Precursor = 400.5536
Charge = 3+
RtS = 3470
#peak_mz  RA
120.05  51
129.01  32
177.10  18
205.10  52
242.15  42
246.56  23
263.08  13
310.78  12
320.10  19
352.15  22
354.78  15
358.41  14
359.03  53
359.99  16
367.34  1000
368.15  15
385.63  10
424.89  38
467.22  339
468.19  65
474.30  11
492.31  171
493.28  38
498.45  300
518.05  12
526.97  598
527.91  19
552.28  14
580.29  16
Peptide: FGFDLKPFTK (secure, 99%)
PTMs: none; Elemental formula: C60H86N12O14; Theoretical neutral mass: 1198.6386 Da; Matched intensity: 88%; Cleavages seen: 6 of 9; Precursor neutral mass: 1198.639 Da; Order not fixed by the main ion series: P7-K10
Fragment assignments: b2 (205.10), y4^2 (246.56), b3 (352.15), y6^2 (367.34), y7^2 (424.89), b4 (467.22), b4 M+1 (468.19), y4 (492.31), y4 M+1 (493.28), y8^2 (498.45), y9^2 (526.97), b5 (580.29)

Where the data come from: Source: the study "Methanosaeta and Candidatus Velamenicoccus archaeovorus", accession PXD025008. Sample conditions: run type: fraction series; organism: Methanosaeta and Candidatus Velamenicoccus archaeovorus (enrichment culture); material: cells; medium: methanogenic medium with limonene as carbon source; fraction: gel slice 10. Digestion enzyme: trypsin. For these measurements the instrument was LTQ Orbitrap Velos and fragmentation was done by CID. Fragments were measured at unit resolution, so match them within 0.5 m/z.